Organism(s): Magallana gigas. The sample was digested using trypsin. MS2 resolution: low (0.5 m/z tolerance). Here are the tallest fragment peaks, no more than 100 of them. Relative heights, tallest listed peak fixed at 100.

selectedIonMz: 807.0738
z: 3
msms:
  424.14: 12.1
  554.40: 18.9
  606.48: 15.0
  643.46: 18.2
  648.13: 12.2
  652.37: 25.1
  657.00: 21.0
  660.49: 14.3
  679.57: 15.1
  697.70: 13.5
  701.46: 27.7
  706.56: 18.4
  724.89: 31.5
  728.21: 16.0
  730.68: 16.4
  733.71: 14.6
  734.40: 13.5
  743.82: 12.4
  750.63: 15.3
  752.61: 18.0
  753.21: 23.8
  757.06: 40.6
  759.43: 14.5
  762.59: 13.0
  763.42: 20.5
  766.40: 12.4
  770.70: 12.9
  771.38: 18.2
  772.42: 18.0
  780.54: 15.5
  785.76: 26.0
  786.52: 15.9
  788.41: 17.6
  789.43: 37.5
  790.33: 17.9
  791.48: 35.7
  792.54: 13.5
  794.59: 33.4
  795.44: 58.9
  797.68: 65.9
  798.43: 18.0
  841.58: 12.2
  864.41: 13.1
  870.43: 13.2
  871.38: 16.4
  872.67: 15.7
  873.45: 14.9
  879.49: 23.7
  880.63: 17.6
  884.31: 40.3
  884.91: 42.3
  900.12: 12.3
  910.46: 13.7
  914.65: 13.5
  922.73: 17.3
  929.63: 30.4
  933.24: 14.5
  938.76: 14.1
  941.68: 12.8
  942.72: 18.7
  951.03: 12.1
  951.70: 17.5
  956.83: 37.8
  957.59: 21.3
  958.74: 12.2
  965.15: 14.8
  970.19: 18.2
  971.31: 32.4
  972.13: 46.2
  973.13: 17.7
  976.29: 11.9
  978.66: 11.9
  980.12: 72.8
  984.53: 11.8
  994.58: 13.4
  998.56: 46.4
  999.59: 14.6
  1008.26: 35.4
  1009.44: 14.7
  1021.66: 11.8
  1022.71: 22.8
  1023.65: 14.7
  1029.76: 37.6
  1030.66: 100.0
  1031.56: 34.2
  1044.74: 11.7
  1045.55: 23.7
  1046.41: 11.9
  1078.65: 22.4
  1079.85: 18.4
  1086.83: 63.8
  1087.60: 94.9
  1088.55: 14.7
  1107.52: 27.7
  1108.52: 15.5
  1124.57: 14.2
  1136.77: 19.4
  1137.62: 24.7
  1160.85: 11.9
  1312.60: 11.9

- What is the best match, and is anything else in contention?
  1. VFDVTLNGEHTVVENLDIYNK (0.99)

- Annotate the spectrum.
  - y3+, 424.14
- y5+, 652.37
- y7+, 879.49
- y8+, 1008.26
- y9+, 1107.52
- y16++, 929.63
- y17++, 980.12
- y18++, 1029.76
- y19++, 1086.83
- y20++, 1160.85
- b7+, 789.43
- b12+, 1312.60
- b12++, 657.00
- b13++, 706.56
- b16++, 884.91
- b18++, 998.56
- b7-H2O+ or b14++, 771.38
- b7+ 13C, 790.33
- y8+ 13C, 1009.44
- y9+ 13C, 1108.52

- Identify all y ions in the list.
  y3, y5, y7, y8, y9, y16, y17, y18, y19 and y20.

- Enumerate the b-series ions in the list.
  b7, b12, b13, b16 and b18.

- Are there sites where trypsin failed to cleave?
  Missed sites: 0.

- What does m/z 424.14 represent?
  m/z 424.14 = y3+; the last 3 residues (YNK), charge 1+.